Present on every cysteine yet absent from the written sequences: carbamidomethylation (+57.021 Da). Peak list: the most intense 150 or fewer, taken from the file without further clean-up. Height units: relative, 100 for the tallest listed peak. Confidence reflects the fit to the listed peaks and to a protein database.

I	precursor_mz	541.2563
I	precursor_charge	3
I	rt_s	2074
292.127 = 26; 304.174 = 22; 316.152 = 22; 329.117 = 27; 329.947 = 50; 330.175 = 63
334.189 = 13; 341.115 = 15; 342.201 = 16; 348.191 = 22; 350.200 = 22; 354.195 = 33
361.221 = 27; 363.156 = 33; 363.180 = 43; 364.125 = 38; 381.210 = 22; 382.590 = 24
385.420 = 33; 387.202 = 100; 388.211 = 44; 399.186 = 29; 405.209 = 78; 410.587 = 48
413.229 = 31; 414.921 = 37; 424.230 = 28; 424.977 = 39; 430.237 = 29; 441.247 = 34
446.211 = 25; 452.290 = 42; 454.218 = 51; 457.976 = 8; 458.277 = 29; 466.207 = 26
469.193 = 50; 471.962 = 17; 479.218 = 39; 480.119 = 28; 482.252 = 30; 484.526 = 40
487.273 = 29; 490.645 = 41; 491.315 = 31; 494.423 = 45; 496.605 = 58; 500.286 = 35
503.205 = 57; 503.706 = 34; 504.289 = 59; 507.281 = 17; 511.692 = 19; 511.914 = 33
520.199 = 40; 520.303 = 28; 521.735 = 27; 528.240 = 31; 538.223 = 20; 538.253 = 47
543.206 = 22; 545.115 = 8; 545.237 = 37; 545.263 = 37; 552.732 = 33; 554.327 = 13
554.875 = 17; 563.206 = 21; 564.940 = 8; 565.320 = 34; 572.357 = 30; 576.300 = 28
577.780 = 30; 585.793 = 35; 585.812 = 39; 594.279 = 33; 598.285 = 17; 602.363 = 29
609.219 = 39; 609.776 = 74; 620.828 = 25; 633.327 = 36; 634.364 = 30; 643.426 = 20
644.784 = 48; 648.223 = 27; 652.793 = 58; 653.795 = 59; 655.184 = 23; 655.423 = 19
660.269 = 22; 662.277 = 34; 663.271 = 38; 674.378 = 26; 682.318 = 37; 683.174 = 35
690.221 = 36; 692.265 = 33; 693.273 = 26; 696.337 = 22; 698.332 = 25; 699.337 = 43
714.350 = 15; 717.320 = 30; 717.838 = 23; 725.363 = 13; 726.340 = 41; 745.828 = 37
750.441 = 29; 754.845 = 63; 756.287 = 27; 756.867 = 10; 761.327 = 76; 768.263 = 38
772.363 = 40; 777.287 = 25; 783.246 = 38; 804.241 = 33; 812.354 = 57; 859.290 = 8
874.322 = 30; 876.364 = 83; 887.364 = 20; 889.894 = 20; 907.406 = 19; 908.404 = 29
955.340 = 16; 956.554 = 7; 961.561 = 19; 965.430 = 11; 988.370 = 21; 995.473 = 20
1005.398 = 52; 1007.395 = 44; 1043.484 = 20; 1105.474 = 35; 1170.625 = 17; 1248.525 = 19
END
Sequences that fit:
1. LGFSLVEDTDM[+15.9949]GHGK	very high, 99%
Explained intensity: 20%
Backbone bonds with an ion: 9 of 14
Organism: Caulobacter vibrioides
Precursor neutral mass: 1620.747 Da
Residues whose order the peaks leave open: D10-K15
Annotation: 342.201 (internal LVE); 348.191 (internal FSL); 387.202 (b4-H2O); 405.209 (b4); 500.286 (b5-H2O); 503.205 (y9²⁺); 503.706 (y9²⁺+i); 552.732 (y10²⁺); 652.793 (y12²⁺); 660.269 (y6); 717.320 (y13-H2O²⁺); 726.340 (y13²⁺); 745.828 (y14-H2O²⁺); 754.845 (y14²⁺); 761.327 (y7); 812.354 (y8-CH4SO); 876.364 (y8); 988.370 (y9-NH3); 1005.398 (y9)

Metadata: The sample was sourced from Caulobacter vibrioides NA1000. Sample conditions: strain: NA1000; material: whole cells. The peptides come from proteins digested with trypsin. Spectra were acquired on timsTOF Pro.